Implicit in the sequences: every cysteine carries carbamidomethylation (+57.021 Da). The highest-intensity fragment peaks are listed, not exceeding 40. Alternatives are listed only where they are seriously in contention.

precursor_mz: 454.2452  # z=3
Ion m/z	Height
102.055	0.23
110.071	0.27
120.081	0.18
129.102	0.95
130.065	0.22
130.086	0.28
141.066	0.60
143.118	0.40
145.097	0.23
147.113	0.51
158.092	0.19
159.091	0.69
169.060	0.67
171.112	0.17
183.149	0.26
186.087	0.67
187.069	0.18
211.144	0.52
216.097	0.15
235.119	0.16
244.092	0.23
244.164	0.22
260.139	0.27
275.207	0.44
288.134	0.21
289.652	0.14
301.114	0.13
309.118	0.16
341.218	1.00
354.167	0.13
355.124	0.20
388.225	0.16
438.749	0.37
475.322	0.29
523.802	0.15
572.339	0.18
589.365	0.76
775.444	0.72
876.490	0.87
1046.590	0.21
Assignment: ADQGLTIQMQKK
Reliability: 99%
PTMs: none
Elemental formula: C57H101N17O19S
Monoisotopic mass: 1359.7180 Da
Error: -3.1 ppm
Matched intensity: 41%
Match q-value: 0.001
Order taken from the database: A1-D2, G4-L5, I7-Q10
Identified fragments: 129.102 y1-18, 130.086 y1-17, 147.113 y1, 169.060 b2-18, 187.069 b2, 275.207 y2, 301.114 int(DQG), 355.124 b4-17, 388.225 y6^2, 438.749 y7^2, 523.802 y9^2, 775.444 y6, 876.490 y7, 1046.590 y9

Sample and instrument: Proteins were cut into peptides with trypsin. Spectra were acquired on Orbitrap Exploris 480.